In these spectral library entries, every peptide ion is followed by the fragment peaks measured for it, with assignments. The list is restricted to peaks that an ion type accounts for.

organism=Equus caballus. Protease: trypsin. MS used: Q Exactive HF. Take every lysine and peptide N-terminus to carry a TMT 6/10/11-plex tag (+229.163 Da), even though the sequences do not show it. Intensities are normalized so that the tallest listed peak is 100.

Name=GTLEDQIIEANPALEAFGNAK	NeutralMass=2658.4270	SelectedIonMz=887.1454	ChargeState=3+
#m/z	rel_int	ion
120.081	13	imm. F
141.102	15	int(PA-CO)
169.097	34	int(PA)
186.087	4	int(AN)
212.103	10	int(NP)
215.139	7	int(TL)
230.170	58	intact tag
243.134	26	int(LE)
244.093	14	int(DQ)
282.181	13	int(PAL)
283.140	6	int(ANP)
297.119	6	int(EAN-H2O)
314.171	10	int(IEA)
315.129	4	int(EAN)
376.275	44	y1+
383.228	4	y5++
385.208	4	int(ALEA)
388.239	7	b2+
411.223	13	int(PALE)
447.312	25	y2+
473.329	4	a3+
482.261	4	int(PALEA)
501.323	20	b3+
561.356	16	y3+
601.350	4	y4-NH3+
618.377	56	y4+
630.366	32	b4+
745.392	48	b5+
765.445	36	y5+
836.482	25	y6+
845.456	10	a6+
873.451	100	b6+
947.515	5	y7-H2O+
958.540	10	a7+
965.525	16	y7+
986.535	65	b7+
1078.609	8	y8+
1099.620	18	b8+
1228.662	13	b9+
1246.699	9	y10+
1299.700	8	b10+
1413.741	8	b11+
//
Certainty: near certain

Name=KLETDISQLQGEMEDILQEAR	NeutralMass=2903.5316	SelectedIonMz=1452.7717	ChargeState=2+
#m/z	rel_int	ion
112.087	5	imm. R-NH3
158.092	14	y1-NH3+
175.119	42	y1+
229.129	8	y2-NH3+
230.170	100	intact tag
242.150	9	int(QL)
246.156	50	y2+
258.108	5	int(QE)
375.198	9	y3+
376.117	7	int(MED)
486.230	5	y4-NH3+
503.257	10	y4+
559.433	26	a1+
587.427	71	b1+
616.341	13	y5+
672.516	10	a2+
700.512	17	b2+
729.425	94	y6+
801.560	10	a3+
807.977	6	b10++
829.555	26	b3+
844.452	17	y7+
901.008	6	b12++
930.603	8	b4+
1045.629	78	b5+
1088.562	7	b15++
1104.535	15	y9+
1158.714	11	b6+
1245.747	9	b7+
1290.599	11	y11+
1373.806	13	b8+
1401.635	5	y12-NH3+
1418.657	5	y12+
1444.266	9	precursor-NH3++
1486.888	7	b9+
1531.742	6	y13+
1614.949	6	b10+
1746.833	9	y15+
1859.919	19	y16+
2176.124	6	b15+
//
Certainty: near certain

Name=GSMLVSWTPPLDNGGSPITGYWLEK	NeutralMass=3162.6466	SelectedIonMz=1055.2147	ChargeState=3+
#m/z	rel_int	ion
136.076	17	imm. Y
159.092	45	imm. W
183.149	47	int(PL-CO)
195.113	7	int(PP)
211.144	23	int(PL)
230.170	75	intact tag
308.197	16	int(PPL)
312.191	11	int(PIT)
326.171	17	int(PLD)
369.213	7	int(PITG)
374.223	18	b2+
376.275	80	y1+
423.223	52	int(PPLD)
477.269	13	a3+
487.308	7	y2-H2O+
505.264	51	b3+
505.318	58	y2+
537.266	10	int(PPLDN)
590.353	21	a4+
594.288	7	int(PPLDNG)
618.347	100	b4+
618.401	51	y3+
689.421	18	a5+
717.416	81	b5+
786.437	36	b6-H2O+
804.485	22	y4+
962.531	23	a7+
967.545	13	y5+
972.517	24	b7-H2O+
990.528	17	b7+
1024.566	29	y6+
1037.046	8	y17++
1037.547	14	y17++ 13C
1063.579	9	a8+
1073.565	15	b8-H2O+
1091.576	36	b8+
1125.614	33	y7+
1335.752	28	y9+
//
Certainty: near certain